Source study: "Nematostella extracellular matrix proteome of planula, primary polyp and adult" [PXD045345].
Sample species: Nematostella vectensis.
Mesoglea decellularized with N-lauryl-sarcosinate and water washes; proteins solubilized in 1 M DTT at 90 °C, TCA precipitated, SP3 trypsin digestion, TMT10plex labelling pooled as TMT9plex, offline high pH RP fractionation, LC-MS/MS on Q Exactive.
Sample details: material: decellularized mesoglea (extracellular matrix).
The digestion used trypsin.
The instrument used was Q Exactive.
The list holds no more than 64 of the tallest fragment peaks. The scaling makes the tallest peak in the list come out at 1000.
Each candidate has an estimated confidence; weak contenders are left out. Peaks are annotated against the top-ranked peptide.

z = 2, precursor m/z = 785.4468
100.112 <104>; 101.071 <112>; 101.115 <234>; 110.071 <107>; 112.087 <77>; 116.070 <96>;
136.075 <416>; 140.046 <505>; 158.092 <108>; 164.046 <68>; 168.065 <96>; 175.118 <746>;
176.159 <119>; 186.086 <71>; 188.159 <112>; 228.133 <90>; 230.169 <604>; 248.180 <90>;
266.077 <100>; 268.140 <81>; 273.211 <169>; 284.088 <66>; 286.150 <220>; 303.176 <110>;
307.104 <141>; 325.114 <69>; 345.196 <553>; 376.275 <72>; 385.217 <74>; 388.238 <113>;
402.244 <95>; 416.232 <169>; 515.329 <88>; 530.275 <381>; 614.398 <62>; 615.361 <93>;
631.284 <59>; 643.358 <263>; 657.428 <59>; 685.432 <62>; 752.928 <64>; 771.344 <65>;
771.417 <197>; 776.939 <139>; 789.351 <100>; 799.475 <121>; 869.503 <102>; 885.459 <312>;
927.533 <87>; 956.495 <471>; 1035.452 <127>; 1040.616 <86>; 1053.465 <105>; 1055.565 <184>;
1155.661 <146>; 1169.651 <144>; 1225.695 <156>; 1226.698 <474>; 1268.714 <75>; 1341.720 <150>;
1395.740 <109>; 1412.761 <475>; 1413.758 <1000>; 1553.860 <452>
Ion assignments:
- 175.12: y1 +R
- 303.18: y2 +Q
- 402.24: y3 +V
- 515.33: y4 +I
- 614.40: y5 +V
- 685.43: y6 +A
- 799.48: y7 +N
- 927.53: y8 +Q
- 1040.62: y9 +L
- 1225.70: y11 +AN
- 345.20: b1 +[TMT6plex]-D
- 416.23: b2 +A
- 530.28: b3 +N
- 643.36: b4 +L
- 771.42: b5 +Q
- 885.46: b6 +N
- 956.50: b7 +A
- 1055.57: b8 +V
- 158.09: y1-NH3
- 286.15: y2-NH3
- 385.22: y3-NH3
- 388.24: a2
- 615.36: a4
- 776.94: prec-NH3++
- 101.07: Imm-Q
- 112.09: Imm-R-NH3
- 230.17: whole tag
ID: [TMT6plex]-DANLQNAVIVQR
Estimated probability: 99%
Elemental formula: C64[13C]4H117N20[15N]O21 | Error: -3.0 ppm | Matched intensity: 47% | Bond coverage: 11 of 11 | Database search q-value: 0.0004 | Taxon: Nematostella vectensis | Measured neutral mass: 1568.879 Da | Stretches of unproven order: none